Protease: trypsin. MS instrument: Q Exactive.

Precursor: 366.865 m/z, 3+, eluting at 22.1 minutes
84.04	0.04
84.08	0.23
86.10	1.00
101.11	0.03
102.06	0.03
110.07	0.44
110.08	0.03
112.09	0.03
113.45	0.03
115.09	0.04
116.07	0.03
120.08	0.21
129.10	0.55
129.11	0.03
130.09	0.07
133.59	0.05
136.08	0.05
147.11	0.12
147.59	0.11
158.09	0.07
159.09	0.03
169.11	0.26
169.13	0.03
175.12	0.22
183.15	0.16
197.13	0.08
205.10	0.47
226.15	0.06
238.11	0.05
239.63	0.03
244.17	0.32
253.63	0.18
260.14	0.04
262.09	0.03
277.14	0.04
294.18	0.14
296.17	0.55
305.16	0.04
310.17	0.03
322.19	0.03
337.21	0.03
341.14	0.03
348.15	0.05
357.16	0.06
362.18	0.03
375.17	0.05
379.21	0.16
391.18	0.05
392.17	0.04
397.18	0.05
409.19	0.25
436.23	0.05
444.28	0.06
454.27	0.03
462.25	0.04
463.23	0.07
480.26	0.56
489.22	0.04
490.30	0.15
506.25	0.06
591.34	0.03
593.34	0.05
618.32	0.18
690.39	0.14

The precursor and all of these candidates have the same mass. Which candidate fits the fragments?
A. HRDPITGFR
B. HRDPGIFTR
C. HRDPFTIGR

A. In terms of matched b and y ions, the counts are 12 for A, 8 for B and 8 for C.

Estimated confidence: high
Fragment assignments: y1 +R (175.12), y2 +F (322.19), y3 +G (379.21), y4 +T (480.26), y5 +I (593.34), y6 +P (690.39), b2 2+ +HR (147.59), b3 +D (409.19), b3 2+ (205.10), b4 +P (506.25), b4 2+ (253.63), b5 2+ +I (310.17), y1-NH3 (158.09), y2-NH3 (305.16), y3-NH3 (362.18), y4-H2O (462.25), y4-NH3 (463.23), b2-NH3 (277.14), b3-H2O (391.18), b3-NH3 (392.17), b4-NH3 (489.22), imm L/I (86.10), imm H (110.07), imm R-NH3 (112.09), imm F (120.08), imm R (129.11)